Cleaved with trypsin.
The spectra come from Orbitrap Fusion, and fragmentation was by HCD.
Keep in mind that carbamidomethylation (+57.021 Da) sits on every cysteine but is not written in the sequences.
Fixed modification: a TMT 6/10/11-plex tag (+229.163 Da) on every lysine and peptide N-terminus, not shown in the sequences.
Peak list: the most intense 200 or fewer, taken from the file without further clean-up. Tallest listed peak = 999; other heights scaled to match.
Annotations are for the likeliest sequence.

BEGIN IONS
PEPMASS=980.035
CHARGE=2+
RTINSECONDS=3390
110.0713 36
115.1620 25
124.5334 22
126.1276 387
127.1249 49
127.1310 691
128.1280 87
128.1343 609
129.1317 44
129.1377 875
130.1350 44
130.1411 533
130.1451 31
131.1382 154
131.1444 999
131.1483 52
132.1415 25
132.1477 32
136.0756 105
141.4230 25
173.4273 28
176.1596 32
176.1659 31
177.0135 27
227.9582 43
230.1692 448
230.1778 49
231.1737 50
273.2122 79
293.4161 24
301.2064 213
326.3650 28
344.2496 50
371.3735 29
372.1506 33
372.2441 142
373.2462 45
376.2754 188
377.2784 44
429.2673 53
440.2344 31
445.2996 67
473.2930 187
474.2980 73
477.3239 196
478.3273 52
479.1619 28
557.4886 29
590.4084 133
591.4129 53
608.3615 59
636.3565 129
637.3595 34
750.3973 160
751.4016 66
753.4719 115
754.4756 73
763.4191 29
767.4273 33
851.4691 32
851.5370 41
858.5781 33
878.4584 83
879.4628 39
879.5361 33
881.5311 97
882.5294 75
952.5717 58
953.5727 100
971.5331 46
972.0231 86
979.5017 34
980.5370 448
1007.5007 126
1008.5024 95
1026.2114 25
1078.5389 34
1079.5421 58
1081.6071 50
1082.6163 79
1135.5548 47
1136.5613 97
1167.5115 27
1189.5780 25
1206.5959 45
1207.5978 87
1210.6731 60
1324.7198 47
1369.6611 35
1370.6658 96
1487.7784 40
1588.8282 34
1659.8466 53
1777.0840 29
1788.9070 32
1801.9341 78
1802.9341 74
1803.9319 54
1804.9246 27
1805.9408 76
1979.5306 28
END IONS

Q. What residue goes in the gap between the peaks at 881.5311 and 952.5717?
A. The gap is 71.0406, which matches alanine (A), residue mass 71.0371.

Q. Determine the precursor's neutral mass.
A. 1958.055 Da [(m/z − 1.00728) × 2].

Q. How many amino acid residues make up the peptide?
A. It contains 14 residues.

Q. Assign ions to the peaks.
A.
126.1276,tag reporter
127.1249,tag reporter
127.1310,tag reporter
128.1280,tag reporter
128.1343,tag reporter
129.1317,tag reporter
129.1377,tag reporter
130.1350,tag reporter
130.1411,tag reporter
130.1451,tag reporter
131.1382,tag reporter
131.1444,tag reporter
131.1483,tag reporter
132.1415,tag reporter isotope
132.1477,tag reporter isotope
136.0756,imm Y
230.1692,intact tag
231.1737,intact tag isotope
273.2122,a1
301.2064,b1
344.2496,a2
372.1506,int NQE
372.2441,b2
373.2462,b2 isotope
376.2754,y1
377.2784,y1 isotope
445.2996,a3
473.2930,b3
474.2980,b3 isotope
477.3239,y2
478.3273,y2 isotope
590.4084,y3
591.4129,y3 isotope
608.3615,a4
636.3565,b4
637.3595,b4 isotope
750.3973,b5
751.4016,b5 isotope
753.4719,y4
754.4756,y4 isotope
878.4584,b6
879.4628,b6 isotope
881.5311,y6
882.5294,y6 isotope
952.5717,y7
979.5017,a7
1007.5007,b7
1008.5024,b7 isotope
1078.5389,b8
1081.6071,y8
1135.5548,b9
1189.5780,b10-NH3
1206.5959,b10
1369.6611,b11

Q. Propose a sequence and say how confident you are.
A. AATYNQEAGAYITK [0.99]